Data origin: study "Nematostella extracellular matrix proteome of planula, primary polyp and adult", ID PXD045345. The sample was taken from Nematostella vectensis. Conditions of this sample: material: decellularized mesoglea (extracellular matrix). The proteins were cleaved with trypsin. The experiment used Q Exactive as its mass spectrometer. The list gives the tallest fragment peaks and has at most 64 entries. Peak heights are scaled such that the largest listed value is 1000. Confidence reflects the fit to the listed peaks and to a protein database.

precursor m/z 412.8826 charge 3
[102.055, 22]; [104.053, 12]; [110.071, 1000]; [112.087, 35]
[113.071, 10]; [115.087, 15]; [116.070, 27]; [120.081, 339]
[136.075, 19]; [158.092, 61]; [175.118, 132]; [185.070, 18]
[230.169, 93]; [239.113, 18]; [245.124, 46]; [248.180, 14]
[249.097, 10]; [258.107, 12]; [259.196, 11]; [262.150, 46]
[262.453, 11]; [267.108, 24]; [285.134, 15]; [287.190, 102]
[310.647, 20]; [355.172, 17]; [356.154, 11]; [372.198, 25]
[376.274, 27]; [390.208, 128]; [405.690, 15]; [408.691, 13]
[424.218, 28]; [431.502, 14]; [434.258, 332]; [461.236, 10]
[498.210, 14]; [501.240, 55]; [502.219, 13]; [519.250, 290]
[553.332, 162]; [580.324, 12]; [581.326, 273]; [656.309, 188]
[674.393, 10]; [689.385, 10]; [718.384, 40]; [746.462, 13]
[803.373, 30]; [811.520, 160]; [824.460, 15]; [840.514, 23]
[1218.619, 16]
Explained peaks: [(175.118, "y(1)"), (262.150, "y(2)"), (390.208, "y(3)"), (519.250, "y(4)"), (656.309, "y(5)"), (803.373, "y(6)"), (287.190, "b(1)"), (434.258, "b(2)"), (581.326, "b(3)"), (718.384, "b(4)"), (424.218, "b(5)^2+"), (158.092, "y(1)-NH3"), (245.124, "y(2)-NH3"), (372.198, "y(3)-H2O"), (501.240, "y(4)-H2O"), (502.219, "y(4)-NH3"), (259.196, "a(1)"), (553.332, "a(3)"), (239.113, "int. HE-CO"), (249.097, "int. HE-H2O"), (258.107, "int. EQ"), (267.108, "int. HE"), (285.134, "int. FH"), (102.055, "Imm-E"), (110.071, "Imm-H"), (112.087, "Imm-R-NH3"), (120.081, "Imm-F"), (230.169, "tag ion")]
Assignment: (+229.16)-GFFHEQSR
Conf.: near certain
PTMs: a TMT 6/10/11-plex tag on the N-terminus | Formula: C53[13C]4H82N15[15N]O15 | Theoretical neutral mass: 1235.6250 Da | Precursor mass error: +0.8 ppm | Bonds covered: 7 of 7 | Precursor neutral mass: 1235.626 Da | Cleavage: one end was not made by the enzyme